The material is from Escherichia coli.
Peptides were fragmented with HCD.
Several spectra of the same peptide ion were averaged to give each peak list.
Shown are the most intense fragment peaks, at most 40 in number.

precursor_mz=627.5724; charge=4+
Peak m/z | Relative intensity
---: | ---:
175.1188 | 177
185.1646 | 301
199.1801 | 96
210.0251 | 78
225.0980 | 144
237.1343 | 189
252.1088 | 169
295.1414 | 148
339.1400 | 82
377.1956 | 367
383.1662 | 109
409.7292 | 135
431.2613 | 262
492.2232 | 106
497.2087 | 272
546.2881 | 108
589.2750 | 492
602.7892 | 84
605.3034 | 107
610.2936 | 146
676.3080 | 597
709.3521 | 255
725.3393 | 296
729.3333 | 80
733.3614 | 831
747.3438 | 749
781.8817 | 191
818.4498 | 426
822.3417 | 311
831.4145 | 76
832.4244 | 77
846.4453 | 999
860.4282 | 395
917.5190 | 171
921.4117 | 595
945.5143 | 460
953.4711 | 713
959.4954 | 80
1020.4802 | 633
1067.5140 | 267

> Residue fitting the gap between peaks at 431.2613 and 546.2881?
The gap equals 115.0268 and corresponds to aspartate (D), which has a residue mass of 115.0269.

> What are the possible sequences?
TFRAEAGIVISASHNPFYDNGIK 0.99

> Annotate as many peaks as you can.
int(SHN) 339.1400 | int(SASH) 383.1662 | y4 431.2613 | y5 546.2881 | y10++ 602.7892 | b5 605.3034 | y6 709.3521 | y13++ 725.3393 | b7 733.3614 | y14++ 781.8817 | a8 818.4498 | y15++ 831.4145 | b8 846.4453 | a9 917.5190 | b9 945.5143 | y8 953.4711 | y9 1067.5140

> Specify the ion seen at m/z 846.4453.
The signal at m/z 846.4453 corresponds to b8, namely the first 8 residues (TFRAEAGI), charge 1+.

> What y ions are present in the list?
y4, y5, y6, y8, y9, y10, y13, y14 and y15.

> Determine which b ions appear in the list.
b5, b7, b8 and b9.

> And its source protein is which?
Phosphoglucosamine mutase (glmM, P31120), residues 90 to 112.